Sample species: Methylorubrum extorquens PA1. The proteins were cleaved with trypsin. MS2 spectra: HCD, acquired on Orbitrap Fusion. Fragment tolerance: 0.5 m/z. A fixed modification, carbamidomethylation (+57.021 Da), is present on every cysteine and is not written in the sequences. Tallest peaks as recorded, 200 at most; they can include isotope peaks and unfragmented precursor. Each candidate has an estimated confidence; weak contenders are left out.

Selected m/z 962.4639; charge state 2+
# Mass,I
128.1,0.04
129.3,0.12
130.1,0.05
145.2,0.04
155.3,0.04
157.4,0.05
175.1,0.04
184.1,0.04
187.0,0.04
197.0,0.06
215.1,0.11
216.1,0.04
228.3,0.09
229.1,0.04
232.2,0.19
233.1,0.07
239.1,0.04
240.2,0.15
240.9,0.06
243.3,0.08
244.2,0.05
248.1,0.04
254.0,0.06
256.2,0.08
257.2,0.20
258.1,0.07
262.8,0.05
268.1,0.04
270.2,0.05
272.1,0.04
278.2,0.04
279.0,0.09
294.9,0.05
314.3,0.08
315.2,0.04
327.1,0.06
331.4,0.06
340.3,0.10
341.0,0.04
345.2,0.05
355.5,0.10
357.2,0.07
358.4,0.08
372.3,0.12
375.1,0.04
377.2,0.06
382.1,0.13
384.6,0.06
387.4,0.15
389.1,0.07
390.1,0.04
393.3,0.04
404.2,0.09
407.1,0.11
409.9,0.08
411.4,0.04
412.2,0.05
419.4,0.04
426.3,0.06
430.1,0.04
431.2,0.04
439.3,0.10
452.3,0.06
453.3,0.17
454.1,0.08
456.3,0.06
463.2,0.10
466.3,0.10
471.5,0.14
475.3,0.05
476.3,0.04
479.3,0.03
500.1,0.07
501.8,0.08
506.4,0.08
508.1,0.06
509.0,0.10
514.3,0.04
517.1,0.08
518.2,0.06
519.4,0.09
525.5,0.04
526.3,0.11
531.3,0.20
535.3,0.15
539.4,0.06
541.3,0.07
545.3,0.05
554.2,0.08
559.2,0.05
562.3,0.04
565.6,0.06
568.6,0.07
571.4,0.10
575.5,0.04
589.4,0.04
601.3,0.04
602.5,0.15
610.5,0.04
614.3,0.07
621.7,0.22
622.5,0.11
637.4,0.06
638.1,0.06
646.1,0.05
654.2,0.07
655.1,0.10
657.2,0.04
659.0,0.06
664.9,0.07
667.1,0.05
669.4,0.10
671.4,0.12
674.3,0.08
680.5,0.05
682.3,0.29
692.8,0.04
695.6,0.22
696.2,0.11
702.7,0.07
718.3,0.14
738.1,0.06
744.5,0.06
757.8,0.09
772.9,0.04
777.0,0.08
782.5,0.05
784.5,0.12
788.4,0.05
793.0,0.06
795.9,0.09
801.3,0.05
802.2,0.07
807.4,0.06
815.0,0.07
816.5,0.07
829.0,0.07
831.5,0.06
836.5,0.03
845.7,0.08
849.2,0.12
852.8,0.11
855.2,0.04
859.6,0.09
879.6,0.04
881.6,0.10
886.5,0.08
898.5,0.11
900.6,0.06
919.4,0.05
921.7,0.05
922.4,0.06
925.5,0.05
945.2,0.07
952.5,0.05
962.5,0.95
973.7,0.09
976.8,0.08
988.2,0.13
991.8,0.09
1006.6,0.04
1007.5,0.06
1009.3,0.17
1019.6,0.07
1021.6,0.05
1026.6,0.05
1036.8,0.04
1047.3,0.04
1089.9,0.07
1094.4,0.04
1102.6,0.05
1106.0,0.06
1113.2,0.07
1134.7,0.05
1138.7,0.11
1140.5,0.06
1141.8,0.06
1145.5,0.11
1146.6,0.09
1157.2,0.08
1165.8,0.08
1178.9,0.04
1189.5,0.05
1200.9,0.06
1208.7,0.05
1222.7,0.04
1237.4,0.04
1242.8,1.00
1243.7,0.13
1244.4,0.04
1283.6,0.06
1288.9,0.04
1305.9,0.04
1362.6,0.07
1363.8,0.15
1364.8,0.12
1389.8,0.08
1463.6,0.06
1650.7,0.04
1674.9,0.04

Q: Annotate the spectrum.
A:
175.1	y1
215.1	y2-NH3
232.2	y2
279.0	b2
407.1	b3
426.3	y4-H2O
531.3	y5
535.3	b4
602.5	y6
682.3	b5
695.6	y14^2
784.5	y8-H2O
859.6	y9
973.7	y10
1145.5	y12
1146.6	y12 13C
1242.8	y13
1243.7	y13 13C
1389.8	y14
1674.9	b16-H2O

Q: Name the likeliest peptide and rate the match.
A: YDQQFPGDNGVTASIVGR - firm, 99%

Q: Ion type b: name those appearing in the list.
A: b2, b3, b4 and b5.

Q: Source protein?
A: TolC family outer membrane protein (KEC54_26850, A0AAX3WGI4), residues 332 to 349; it is shared, with other genes numbering 2.